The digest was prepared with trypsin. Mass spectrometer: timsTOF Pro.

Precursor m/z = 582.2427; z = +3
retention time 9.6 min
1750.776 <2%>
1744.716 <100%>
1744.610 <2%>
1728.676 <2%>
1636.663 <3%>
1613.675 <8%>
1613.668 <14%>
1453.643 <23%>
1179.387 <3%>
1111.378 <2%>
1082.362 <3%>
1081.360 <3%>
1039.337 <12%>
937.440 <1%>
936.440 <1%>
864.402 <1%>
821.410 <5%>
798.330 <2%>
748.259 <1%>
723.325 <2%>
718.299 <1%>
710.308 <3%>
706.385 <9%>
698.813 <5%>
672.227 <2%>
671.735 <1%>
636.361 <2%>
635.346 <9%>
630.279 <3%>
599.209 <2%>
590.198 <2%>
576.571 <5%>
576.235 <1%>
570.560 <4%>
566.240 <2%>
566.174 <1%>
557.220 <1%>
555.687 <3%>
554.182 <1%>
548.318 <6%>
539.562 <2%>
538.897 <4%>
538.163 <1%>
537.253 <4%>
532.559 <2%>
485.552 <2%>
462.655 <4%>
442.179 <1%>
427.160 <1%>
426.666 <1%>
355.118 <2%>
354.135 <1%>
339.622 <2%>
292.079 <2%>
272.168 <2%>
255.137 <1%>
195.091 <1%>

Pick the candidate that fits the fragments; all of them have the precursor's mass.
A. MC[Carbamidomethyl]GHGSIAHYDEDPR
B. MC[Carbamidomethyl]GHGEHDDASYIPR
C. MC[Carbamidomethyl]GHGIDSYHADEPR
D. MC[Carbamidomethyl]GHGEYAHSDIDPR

Pick B, MC[Carbamidomethyl]GHGEHDDASYIPR.

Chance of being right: 99%
Annotated peaks: 1744.716 p | 1453.643 y13 | 1039.337 b9 | 635.346 y5 | 706.385 y6 | 1613.675 y14 | 548.318 y4 | 821.410 y7 | 698.813 y12++ | 576.571 p-NH3+++ | 462.655 b8++ | 537.253 y9++ | 555.687 b10++ | 1179.387 b11-H2O | 630.279 y11++ | 798.330 y14-H2O++ | 599.209 b11++ | 590.198 b11-H2O++ | 292.079 b2 | 355.118 int C[Carbamidomethyl]GH | 672.227 b6 | 272.168 y2 | 576.235 p-H2O+++ | 936.440 y8 | 671.735 b12-H2O++